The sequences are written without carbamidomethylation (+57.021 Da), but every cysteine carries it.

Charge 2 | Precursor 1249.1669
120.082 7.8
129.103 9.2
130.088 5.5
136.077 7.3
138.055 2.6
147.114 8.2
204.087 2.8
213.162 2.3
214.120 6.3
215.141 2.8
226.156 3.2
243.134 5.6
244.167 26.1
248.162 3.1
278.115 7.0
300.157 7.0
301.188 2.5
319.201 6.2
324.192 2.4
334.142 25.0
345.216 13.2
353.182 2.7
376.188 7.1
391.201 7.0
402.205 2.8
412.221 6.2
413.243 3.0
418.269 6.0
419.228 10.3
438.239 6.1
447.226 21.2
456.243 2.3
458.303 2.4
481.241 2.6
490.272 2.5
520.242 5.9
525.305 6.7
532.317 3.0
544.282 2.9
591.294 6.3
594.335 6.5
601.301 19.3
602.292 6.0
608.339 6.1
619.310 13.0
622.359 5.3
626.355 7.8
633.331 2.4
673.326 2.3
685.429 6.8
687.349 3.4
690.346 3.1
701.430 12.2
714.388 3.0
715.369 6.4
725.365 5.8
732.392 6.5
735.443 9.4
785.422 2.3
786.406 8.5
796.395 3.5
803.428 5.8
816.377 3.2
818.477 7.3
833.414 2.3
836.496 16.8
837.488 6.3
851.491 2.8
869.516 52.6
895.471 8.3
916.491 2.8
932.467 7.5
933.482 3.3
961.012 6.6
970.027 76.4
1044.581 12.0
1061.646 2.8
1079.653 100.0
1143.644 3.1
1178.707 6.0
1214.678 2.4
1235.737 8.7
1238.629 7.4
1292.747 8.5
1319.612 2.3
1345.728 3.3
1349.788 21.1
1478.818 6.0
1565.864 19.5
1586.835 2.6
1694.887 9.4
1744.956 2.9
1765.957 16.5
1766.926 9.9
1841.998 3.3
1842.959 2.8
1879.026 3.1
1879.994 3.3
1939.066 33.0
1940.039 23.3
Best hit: ELVNYLAESEGGGVPLPSGGILTPK
Est. probability: 99%
Modifications: none
Matched intensity: 52%
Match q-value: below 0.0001
Observed mass: 2496.319 Da
Residues the ladder does not order: E1-L2, V3-N4, P15-L16, P17-S18, G19-I21
Interpreted peaks:
129.103,y1-H2O
130.088,y1-NH3
136.077,imm. Y
147.114,y1
213.162,LV internal
214.120,VN internal
215.141,a2
226.156,y2-H2O
243.134,b2
244.167,y2
278.115,NY internal
324.192,b3-H2O
345.216,y3
391.201,NYL internal
412.221,PSGGI internal
438.239,b4-H2O
456.243,b4
458.303,y4
525.305,PSGGIL internal
601.301,b5-H2O
602.292,b5-NH3
619.310,b5
685.429,y7
714.388,b6-H2O
715.369,b6-NH3
732.392,b6
785.422,b7-H2O
786.406,b7-NH3
803.428,b7
851.491,y9-H2O
869.516,y9
932.467,b8
1061.646,y11-H2O
1079.653,y11
1178.707,y12
1235.737,y13
1292.747,y14
1319.612,b13
1349.788,y15
1478.818,y16
1565.864,y17
1694.887,y18
1765.957,y19
1879.026,y20

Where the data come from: Taxon: Arabidopsis thaliana. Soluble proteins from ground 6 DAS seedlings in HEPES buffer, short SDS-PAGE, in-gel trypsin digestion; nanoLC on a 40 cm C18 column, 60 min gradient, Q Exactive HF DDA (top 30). Recorded for this sample: strain: Col-0; genotype: wild type; material: seedlings (cotyledons); treatment: lincomycin; time: 6 days after sowing; extract: soluble protein fraction. Proteins were digested with trypsin.